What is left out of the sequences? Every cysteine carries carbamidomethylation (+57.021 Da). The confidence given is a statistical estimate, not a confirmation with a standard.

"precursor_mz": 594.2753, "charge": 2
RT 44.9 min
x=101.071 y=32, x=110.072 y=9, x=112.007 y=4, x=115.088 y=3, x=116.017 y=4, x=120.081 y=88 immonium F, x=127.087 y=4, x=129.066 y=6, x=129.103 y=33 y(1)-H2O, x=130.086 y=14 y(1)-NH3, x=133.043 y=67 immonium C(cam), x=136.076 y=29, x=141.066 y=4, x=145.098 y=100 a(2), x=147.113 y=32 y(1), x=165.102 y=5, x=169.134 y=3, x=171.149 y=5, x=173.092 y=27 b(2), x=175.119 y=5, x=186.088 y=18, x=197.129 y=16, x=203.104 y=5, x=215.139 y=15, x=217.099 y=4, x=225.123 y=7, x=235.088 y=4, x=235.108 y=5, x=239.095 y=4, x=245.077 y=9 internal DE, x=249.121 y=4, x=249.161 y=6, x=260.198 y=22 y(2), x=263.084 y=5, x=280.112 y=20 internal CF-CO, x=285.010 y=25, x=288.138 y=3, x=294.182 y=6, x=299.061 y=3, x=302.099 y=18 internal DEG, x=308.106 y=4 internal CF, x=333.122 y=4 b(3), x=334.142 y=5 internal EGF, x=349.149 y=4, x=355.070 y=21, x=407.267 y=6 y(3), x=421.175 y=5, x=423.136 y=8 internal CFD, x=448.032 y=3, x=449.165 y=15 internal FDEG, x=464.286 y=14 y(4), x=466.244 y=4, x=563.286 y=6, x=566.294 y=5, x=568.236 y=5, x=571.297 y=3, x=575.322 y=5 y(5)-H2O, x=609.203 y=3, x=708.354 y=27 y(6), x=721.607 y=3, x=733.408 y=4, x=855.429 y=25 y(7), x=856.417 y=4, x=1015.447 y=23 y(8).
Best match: TACFDEGFLK
Conf.: 0.99
Mods: only the fixed ones
Calculated mass: 1186.5329 Da
Precursor error: +2.7 ppm
Explained intensity: 64%
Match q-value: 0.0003
Protein match: Proline iminopeptidase (pip, S6A3M7)
Observed mass: 1186.536 Da
Residues whose order the peaks leave open: T1-A2, D5-E6

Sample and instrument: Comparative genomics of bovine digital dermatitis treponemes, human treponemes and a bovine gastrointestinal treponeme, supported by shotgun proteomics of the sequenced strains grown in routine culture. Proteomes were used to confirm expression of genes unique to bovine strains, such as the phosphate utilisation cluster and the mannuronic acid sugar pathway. Experimental condition: organism: Treponema pedis; material: cell pellet. The sample was digested using trypsin. Acquisition was done on Q Exactive.